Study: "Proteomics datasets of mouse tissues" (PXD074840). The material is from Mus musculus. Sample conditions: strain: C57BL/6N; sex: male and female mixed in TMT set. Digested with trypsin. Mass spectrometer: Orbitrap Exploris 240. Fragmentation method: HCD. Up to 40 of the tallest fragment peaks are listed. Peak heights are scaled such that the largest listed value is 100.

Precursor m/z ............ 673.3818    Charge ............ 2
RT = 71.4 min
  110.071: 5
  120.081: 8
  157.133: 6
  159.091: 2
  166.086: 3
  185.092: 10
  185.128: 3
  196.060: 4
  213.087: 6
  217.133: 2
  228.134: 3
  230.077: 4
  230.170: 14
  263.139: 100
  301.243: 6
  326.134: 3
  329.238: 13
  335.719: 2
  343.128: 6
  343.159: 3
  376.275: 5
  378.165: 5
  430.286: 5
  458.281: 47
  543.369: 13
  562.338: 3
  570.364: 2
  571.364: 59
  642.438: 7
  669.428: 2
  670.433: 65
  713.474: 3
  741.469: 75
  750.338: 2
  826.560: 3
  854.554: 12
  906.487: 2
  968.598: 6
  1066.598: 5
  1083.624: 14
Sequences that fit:
#1 [TMT6plex]-VEIVAINDPF (firm, 99%)
Elemental formula: C60[13C]4H101N12[15N]O18; Monoisotopic mass: 1344.7492 Da; Mass error: -0.1 ppm; Matched intensity: 92%; Bond coverage: 9 of 9; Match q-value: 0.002; Precursor neutral mass: 1344.749 Da
Peak labels: 263.139 y2; 741.469 b5; 670.433 b4; 571.364 b3; 458.281 b2; 230.170 cleaved tag; 1083.624 b8; 329.238 b1; 543.369 a3; 854.554 b6; 185.092 DP-CO internal; 120.081 imm. F; 642.438 a4; 301.243 a1; 968.598 b7; 157.133 AI-CO internal; 213.087 DP internal; 378.165 y3; 1066.598 b8-NH3; 430.286 a2; 230.077 ND internal; 166.086 y1; 713.474 a5; 228.134 IN internal; 185.128 AI internal; 343.159 IND internal; 826.560 a6